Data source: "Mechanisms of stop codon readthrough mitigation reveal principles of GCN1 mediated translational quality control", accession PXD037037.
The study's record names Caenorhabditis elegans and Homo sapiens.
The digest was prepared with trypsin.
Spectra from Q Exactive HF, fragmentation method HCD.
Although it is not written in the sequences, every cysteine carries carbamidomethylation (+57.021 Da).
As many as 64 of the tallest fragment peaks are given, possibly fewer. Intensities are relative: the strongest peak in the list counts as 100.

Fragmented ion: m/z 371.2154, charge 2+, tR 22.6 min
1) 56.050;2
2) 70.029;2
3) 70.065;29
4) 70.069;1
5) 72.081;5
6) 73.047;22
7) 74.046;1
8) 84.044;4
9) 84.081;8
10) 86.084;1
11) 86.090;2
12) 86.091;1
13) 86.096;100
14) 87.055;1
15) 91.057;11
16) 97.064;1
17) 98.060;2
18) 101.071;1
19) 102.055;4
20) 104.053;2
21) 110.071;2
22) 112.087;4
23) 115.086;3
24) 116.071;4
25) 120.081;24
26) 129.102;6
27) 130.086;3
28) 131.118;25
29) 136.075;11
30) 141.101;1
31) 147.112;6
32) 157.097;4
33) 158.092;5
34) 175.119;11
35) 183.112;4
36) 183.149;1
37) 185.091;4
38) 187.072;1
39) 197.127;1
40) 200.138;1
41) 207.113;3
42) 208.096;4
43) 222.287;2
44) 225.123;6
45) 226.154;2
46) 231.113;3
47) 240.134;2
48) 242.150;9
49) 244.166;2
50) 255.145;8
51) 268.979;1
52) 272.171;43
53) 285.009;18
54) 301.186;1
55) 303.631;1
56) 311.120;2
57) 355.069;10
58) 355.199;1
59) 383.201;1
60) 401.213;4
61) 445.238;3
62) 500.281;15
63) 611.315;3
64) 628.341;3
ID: VAAVEPR
Match probability: 70%
Other contenders: GLALDPR (10%)
Peak annotations for the leading candidate:
y1 +R 175.119
y2 +P 272.171
y3 +E 401.213
y4 +V 500.281
b3 +VAA 242.150
y1-NH3 158.092
y2-NH3 255.145
y3-H2O 383.201
immonium P 70.065
immonium V 72.081
immonium E-H2O 84.044
immonium E 102.055
immonium R-NH3 112.087